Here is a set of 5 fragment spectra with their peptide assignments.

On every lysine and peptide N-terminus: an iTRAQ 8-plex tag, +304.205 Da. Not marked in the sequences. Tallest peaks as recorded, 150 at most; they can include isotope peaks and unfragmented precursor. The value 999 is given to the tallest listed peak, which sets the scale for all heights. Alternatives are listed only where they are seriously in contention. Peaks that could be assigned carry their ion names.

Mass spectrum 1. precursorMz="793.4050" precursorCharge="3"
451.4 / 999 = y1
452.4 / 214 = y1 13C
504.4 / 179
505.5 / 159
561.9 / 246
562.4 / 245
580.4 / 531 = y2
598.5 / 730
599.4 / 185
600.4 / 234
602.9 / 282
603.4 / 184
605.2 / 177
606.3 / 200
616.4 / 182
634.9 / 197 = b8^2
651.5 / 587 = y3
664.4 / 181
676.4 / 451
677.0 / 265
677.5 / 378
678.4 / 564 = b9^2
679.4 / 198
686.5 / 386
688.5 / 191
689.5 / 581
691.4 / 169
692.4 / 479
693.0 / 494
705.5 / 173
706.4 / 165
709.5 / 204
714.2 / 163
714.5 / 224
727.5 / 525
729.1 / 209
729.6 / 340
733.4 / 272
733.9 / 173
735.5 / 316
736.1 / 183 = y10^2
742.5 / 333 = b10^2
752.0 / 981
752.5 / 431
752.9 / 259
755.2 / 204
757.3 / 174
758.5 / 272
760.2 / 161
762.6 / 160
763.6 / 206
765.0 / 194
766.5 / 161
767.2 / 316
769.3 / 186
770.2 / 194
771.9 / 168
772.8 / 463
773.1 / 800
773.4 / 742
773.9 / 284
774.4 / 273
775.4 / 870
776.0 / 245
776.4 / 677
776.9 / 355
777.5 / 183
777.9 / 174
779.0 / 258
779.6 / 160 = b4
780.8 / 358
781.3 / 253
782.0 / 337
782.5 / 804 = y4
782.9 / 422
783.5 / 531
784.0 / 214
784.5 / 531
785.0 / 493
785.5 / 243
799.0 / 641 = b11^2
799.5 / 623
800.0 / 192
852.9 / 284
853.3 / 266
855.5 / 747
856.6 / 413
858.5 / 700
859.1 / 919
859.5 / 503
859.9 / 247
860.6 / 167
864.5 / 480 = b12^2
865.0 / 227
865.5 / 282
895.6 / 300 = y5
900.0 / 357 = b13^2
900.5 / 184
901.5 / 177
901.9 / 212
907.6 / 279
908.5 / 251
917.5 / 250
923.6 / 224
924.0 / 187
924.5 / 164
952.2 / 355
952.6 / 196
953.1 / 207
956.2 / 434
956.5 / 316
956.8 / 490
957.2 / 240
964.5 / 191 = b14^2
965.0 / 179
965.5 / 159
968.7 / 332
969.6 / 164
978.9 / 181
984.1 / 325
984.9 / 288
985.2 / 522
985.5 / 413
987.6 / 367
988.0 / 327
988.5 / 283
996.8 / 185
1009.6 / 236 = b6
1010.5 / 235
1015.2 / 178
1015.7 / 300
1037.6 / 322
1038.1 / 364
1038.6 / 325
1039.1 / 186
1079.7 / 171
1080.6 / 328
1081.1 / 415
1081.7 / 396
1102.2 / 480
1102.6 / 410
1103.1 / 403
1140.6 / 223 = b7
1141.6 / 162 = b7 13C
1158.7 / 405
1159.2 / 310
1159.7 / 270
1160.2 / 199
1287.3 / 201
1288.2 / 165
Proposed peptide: LTEMETMQSQLMAEK (90%)
Molecular formula: C86[13C]14H172N24[15N]2O33S3
Error: -9.3 ppm
Source protein: Myosin-9 (Myh9, Q62812)
Species: Rattus norvegicus

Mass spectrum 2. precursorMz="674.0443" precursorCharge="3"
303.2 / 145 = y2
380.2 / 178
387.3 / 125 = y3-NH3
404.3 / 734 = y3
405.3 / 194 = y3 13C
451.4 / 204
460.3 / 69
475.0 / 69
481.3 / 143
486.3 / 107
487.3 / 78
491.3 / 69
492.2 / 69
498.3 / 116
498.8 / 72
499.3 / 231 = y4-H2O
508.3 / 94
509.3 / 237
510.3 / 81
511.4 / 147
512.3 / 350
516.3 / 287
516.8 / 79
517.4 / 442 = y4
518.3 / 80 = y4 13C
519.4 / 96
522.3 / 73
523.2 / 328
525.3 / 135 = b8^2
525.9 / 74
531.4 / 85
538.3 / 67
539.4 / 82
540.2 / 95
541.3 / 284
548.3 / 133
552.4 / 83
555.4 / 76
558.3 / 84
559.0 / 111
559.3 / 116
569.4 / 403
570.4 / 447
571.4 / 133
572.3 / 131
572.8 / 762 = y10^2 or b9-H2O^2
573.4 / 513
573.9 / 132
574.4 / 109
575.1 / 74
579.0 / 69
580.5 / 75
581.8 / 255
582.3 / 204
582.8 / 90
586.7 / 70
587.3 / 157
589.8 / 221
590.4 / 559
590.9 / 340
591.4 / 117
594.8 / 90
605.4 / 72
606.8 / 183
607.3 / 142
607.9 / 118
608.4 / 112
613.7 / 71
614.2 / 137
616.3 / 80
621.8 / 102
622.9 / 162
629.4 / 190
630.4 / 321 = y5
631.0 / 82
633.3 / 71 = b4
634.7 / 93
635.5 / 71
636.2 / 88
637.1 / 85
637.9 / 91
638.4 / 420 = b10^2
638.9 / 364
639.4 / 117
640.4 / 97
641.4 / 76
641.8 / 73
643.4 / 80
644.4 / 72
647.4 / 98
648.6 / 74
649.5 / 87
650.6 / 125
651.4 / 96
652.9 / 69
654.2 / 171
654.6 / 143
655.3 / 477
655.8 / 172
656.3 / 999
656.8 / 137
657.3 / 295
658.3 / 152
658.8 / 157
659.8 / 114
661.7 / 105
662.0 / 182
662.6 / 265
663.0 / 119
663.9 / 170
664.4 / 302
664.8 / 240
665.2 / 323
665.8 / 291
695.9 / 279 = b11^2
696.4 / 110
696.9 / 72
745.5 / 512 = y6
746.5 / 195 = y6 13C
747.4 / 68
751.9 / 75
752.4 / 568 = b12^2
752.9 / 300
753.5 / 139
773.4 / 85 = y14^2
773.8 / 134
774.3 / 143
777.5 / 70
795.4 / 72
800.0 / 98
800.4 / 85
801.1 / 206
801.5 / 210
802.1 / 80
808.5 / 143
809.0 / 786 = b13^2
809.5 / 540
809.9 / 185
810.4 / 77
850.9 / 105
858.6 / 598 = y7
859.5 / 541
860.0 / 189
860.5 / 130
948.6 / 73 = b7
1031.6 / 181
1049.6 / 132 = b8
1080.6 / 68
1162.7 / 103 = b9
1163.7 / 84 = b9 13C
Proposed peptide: GIGTDEATIIDIITQR (90%)
Molecular formula: C80[13C]7H150N23[15N]O30
Error: -2.2 ppm

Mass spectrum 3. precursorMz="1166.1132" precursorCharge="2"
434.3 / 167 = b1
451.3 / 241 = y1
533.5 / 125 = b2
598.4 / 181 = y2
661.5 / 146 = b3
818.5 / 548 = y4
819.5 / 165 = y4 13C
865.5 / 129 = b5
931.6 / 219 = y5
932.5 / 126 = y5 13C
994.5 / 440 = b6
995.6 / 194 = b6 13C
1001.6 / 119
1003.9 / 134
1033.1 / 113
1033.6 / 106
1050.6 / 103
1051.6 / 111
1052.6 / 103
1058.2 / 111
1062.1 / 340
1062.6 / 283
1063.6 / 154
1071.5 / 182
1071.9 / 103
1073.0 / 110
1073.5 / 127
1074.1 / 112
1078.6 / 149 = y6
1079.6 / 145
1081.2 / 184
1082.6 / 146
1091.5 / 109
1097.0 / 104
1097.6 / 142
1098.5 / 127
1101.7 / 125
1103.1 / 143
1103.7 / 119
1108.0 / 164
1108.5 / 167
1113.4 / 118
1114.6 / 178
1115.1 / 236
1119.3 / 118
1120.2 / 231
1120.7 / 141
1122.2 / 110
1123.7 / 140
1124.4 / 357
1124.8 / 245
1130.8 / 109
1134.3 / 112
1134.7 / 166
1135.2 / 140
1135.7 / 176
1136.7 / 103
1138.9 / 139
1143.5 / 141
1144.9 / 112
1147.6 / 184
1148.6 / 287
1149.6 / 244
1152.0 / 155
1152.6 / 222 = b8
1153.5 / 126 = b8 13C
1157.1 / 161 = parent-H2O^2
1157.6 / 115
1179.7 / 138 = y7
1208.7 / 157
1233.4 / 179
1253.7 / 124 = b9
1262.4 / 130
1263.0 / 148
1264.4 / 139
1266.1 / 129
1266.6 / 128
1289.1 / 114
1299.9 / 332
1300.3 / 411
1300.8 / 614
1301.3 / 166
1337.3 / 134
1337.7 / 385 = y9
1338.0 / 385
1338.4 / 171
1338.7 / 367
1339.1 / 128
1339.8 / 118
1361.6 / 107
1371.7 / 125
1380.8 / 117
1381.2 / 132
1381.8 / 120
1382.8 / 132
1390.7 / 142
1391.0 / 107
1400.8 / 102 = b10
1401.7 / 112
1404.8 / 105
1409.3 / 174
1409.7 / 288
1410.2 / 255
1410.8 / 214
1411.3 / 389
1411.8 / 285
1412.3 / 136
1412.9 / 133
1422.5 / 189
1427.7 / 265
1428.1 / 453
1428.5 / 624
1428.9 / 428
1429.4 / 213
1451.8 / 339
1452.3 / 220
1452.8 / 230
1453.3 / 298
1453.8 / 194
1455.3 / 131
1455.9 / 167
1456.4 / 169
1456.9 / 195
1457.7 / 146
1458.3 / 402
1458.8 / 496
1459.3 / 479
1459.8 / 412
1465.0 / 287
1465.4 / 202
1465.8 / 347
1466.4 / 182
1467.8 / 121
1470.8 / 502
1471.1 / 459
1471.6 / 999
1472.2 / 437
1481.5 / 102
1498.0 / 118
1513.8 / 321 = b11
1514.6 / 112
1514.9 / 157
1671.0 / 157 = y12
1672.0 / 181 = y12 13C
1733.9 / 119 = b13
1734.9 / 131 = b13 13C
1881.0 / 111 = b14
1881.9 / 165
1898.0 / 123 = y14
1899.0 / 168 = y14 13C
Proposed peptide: EVQGFESATFLGYFK (99%)
Molecular formula: C96[13C]14H163N23[15N]2O30
Error: -12.4 ppm
Source protein: Gelsolin (GSN, Q3SX14)
Species: Bos taurus

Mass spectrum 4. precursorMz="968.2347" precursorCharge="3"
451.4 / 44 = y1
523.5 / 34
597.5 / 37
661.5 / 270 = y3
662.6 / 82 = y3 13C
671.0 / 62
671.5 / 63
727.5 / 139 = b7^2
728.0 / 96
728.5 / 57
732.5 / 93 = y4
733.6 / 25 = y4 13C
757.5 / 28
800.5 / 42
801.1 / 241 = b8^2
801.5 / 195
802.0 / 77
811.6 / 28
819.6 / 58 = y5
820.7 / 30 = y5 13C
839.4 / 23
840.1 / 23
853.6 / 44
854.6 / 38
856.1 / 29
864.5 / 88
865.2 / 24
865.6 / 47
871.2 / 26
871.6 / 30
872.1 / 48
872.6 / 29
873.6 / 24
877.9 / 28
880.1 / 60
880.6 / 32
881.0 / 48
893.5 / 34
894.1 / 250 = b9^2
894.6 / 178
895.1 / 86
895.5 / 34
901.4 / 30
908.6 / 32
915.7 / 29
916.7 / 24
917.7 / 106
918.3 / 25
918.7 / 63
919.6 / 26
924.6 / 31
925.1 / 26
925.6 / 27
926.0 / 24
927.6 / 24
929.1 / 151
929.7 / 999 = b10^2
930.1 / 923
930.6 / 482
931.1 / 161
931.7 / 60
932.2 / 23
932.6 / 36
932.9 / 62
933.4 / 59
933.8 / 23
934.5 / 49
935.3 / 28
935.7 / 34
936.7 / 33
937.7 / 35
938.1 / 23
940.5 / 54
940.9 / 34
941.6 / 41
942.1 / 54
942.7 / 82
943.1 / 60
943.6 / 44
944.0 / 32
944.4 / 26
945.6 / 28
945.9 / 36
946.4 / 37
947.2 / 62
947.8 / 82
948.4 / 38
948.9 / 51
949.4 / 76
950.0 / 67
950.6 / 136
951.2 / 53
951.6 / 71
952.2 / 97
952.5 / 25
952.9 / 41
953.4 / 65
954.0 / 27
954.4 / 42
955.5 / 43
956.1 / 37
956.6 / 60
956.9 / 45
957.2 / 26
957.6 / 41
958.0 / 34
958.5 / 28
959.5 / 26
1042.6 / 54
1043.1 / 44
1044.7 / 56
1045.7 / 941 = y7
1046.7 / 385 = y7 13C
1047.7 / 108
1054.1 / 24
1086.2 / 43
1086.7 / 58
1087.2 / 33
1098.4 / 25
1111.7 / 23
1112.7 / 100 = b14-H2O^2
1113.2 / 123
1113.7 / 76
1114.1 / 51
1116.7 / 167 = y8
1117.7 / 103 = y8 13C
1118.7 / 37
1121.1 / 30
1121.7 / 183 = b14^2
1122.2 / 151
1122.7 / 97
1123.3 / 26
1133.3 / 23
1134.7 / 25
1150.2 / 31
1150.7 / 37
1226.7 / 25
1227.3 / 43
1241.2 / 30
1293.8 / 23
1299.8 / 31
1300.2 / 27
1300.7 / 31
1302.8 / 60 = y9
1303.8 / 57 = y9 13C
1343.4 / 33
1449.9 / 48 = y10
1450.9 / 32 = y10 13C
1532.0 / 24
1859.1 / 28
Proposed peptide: KEDLVFIFWAPESAPLK (99%)
Molecular formula: C118[13C]21H216N29[15N]3O34
Error: +1.7 ppm

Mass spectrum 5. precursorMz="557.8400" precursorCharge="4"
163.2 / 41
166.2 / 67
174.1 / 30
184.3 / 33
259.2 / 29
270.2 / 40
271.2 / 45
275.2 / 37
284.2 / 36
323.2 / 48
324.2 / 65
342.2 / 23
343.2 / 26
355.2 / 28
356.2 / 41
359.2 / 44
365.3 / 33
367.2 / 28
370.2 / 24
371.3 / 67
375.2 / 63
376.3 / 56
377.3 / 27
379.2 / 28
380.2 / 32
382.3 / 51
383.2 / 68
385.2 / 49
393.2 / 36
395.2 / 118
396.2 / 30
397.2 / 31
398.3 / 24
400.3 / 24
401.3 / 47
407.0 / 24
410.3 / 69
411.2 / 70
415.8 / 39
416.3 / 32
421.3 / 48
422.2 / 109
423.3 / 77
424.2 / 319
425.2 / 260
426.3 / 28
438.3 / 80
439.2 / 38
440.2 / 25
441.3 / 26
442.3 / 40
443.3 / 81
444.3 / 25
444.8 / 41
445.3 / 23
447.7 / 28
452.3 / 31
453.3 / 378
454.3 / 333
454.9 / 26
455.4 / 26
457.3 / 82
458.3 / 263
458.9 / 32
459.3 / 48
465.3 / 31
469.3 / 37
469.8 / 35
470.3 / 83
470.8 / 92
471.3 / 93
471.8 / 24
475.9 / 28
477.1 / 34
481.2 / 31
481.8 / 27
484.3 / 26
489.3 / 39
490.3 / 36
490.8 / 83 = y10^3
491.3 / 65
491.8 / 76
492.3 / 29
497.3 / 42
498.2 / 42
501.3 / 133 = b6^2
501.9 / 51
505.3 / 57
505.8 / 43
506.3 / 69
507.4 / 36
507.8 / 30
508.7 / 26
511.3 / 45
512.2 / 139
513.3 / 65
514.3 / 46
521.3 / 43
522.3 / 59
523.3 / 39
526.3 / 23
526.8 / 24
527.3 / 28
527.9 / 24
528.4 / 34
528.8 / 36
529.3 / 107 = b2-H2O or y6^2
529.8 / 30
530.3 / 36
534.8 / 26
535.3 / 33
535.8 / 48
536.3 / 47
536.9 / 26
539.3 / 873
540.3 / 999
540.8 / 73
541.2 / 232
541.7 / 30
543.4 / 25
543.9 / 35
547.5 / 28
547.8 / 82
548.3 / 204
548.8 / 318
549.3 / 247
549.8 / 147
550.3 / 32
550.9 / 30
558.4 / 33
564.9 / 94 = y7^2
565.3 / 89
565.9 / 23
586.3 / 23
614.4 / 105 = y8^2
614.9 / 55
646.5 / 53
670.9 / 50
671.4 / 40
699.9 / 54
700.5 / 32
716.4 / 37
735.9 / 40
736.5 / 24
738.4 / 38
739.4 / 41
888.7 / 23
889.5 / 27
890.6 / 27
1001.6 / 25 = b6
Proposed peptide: EIVLELVAQVLEHK (90%)
Molecular formula: C88[13C]14H174N24[15N]2O28
Error: -4.1 ppm
Source protein: Calsequestrin-2 (Casq2, P51868)
Species: Rattus norvegicus

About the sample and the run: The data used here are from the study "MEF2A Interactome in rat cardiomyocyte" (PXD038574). Sample origin: Rattus norvegicus. Sample details: strain: Sprague Dawley; material: primary neonatal cardiomyocytes; treatment: anti-Flag immunoprecipitation; medium: DMEM/F12 with 10% fetal bovine serum; mixed conditions: 3 Flag-MEF2A transfected and 3 non-transfected control IPs. The digestion used trypsin. The instrument in this experiment was Orbitrap Fusion; ions were fragmented by CID. Expect fragment mass errors of up to 0.5 m/z.